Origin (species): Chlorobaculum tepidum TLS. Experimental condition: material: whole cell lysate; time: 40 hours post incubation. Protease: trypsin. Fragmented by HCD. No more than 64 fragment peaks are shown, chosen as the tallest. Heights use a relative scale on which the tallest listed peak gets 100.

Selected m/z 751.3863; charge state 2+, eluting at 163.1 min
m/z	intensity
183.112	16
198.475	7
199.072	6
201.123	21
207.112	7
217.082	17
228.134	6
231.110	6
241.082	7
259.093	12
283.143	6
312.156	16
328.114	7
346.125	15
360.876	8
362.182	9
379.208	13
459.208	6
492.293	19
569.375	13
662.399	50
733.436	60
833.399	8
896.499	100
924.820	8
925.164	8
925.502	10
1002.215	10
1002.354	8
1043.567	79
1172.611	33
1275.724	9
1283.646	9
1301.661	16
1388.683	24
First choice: LSEEFYAGILGFR
Reliability: 0.99
Mods: none
Monoisotopic mass: 1500.7613 Da
Intensity explained: 83%
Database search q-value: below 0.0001
Measured neutral mass: 1500.758 Da
Ions assigned: 896.499 y8; 1043.567 y9; 733.436 y7; 662.399 y6; 1172.611 y10; 1388.683 y12; 201.123 b2; 492.293 y4; 217.082 int(SE); 1301.661 y11; 183.112 b2-H2O; 312.156 b3-H2O; 346.125 int(SEE); 379.208 y3; 259.093 int(EE); 362.182 y3-NH3; 1283.646 y11-H2O; 241.082 int(EE-H2O); 328.114 int(SEE-H2O); 459.208 b4; 199.072 int(SE-H2O)